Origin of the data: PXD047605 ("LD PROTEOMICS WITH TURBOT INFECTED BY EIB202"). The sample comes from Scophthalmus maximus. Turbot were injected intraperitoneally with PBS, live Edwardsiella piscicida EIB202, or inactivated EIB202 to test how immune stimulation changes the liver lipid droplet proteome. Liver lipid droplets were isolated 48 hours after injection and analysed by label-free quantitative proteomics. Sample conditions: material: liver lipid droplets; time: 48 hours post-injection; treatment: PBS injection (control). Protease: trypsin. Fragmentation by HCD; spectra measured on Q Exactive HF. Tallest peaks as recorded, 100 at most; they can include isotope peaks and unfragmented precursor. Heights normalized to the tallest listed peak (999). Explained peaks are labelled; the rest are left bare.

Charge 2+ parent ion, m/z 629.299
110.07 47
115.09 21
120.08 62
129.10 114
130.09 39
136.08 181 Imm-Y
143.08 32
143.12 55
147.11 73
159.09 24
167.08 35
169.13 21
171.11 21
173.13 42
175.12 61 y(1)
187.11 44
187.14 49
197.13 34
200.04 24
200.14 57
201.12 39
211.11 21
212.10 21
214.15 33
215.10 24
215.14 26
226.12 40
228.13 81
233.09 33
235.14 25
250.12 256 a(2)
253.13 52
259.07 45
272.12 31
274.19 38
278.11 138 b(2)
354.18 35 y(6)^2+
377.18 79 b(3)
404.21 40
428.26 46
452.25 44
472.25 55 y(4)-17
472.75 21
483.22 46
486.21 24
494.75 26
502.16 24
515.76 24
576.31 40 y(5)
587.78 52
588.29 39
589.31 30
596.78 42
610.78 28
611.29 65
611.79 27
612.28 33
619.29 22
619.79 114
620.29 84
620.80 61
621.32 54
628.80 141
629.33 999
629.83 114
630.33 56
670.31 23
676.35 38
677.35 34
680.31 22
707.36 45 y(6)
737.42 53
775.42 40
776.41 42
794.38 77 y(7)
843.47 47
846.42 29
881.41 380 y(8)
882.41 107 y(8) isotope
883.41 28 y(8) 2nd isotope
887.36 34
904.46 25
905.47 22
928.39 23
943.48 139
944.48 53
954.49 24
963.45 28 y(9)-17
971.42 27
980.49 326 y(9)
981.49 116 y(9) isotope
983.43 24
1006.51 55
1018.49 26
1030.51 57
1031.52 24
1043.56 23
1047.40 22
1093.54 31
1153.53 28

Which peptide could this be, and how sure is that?
NYVSSMSNSLR
Certainty: near certain